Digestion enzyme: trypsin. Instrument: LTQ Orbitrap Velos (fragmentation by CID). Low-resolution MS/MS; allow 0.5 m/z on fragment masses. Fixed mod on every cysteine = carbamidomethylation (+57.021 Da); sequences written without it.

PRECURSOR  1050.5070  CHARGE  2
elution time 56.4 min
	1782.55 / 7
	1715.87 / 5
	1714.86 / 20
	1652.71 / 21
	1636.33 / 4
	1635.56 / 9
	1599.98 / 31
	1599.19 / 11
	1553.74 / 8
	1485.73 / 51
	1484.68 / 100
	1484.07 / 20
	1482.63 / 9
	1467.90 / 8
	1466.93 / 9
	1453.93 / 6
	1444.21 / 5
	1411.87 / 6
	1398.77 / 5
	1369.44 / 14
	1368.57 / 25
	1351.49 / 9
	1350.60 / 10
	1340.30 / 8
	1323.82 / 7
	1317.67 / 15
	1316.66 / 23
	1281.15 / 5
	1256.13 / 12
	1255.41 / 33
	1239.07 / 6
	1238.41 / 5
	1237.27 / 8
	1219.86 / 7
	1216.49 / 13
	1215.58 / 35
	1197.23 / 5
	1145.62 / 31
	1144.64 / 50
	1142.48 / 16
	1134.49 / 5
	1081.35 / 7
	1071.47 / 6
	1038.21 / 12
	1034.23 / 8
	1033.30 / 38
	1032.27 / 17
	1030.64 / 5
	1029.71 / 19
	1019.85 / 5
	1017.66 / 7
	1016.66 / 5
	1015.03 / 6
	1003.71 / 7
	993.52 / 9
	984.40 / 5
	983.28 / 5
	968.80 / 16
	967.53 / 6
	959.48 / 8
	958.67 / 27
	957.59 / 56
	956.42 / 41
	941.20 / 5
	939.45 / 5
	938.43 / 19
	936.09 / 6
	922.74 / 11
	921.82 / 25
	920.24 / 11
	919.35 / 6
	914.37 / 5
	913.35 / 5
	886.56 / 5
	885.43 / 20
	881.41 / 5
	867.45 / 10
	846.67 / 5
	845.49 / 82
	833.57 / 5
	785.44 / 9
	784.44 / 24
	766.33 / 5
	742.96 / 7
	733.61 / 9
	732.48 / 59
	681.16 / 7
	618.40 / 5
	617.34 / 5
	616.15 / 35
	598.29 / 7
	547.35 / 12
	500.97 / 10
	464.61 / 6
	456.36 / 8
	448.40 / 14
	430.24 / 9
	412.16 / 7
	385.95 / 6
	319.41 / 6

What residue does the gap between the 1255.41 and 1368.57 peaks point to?
Observed difference: 113.16. Matching residue: leucine or isoleucine (L/I). Residue mass: 113.08.

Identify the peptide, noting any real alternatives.
1. DAAGADDPATADAIINAVETAK (99%)

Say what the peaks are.
430.24 y4-H2O+
448.40 y4+
500.97 b6+
547.35 y5+
598.29 b7-H2O+
616.15 b7+
617.34 b7+ isotope
618.40 y6+
732.48 y7+
733.61 y7+ isotope
742.96 y15++
766.33 b9-H2O+
784.44 b9+
785.44 b9+ isotope
845.49 y8+
846.67 y8+ isotope
867.45 b10-H2O+
885.43 b10+
886.56 b10+ isotope
938.43 b11-H2O+
939.45 b11-H2O+ isotope
956.42 b11+
957.59 y20++
1029.71 y10+
1030.64 y10+ isotope
1071.47 b12+
1142.48 b13+
1144.64 y11+
1145.62 y11+ isotope
1215.58 y12+
1216.49 y12+ isotope
1255.41 b14+
1316.66 y13+
1317.67 y13+ isotope
1350.60 b15-H2O+
1351.49 b15-H2O+ isotope
1368.57 b15+
1369.44 b15+ isotope
1466.93 y15-H2O+
1482.63 b16+
1484.68 y15+
1485.73 y15+ isotope
1553.74 b17+
1599.98 y16+
1652.71 b18+
1714.86 y17+
1715.87 y17+ isotope